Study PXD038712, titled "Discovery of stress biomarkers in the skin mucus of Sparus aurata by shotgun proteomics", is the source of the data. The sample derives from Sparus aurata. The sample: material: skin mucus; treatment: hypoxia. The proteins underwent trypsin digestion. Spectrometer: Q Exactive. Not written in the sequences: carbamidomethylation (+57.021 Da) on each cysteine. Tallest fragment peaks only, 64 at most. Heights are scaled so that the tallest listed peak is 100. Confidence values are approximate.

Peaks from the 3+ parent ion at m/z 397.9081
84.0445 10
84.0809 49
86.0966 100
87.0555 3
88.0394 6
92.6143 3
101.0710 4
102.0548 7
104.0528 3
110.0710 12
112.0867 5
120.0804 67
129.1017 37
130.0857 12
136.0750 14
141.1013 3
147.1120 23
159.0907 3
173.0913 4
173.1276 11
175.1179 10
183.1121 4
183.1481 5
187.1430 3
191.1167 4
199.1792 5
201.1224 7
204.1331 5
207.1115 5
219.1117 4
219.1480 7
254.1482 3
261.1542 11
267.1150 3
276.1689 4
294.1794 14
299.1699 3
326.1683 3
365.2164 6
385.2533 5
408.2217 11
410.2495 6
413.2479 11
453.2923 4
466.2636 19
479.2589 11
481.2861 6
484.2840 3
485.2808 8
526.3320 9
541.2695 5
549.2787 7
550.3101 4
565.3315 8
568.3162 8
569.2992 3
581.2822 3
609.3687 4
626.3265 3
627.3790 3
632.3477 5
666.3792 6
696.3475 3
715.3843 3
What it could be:
1. KVGGALTVTAFK (prob. 0.99)
Modifications: none
Molecular formula: C55H94N14O15
Calculated monoisotopic mass: 1190.7023 Da
Intensity explained: 65%
Cleavages seen: 7 of 11
Species: Sparus aurata
Stretches of unproven order: K1-A5
Fragment assignments: 147.1120 is y1 | 294.1794 is y2 | 365.2164 is y3 | 183.1121 is y3++ | 466.2636 is y4 | 565.3315 is y5 | 666.3792 is y6 | 413.2479 is b5 | 526.3320 is b6 | 627.3790 is b7 | 129.1017 is y1-H2O | 130.0857 is y1-NH3 | 276.1689 is y2-H2O | 609.3687 is b7-H2O | 385.2533 is a5 | 173.0913 is int TA | 173.1276 is int TV-CO | 191.1167 is int AF-CO | 201.1224 is int TV | 219.1117 is int AF | 299.1699 is int GGAL | 84.0809 is K-NH3 immonium | 86.0966 is L/I immonium | 120.0804 is F immonium
Further peaks fit a co-eluting peptide: RPVGASFAFGGK, 3+, precursor 398.55. Ions: 204.1331 is y2 | 261.1542 is y3 | 408.2217 is y4 | 410.2495 is b4 | 479.2589 is y5 | 481.2861 is b5 | 568.3162 is b6 | 626.3265 is y6 | 715.3843 is b7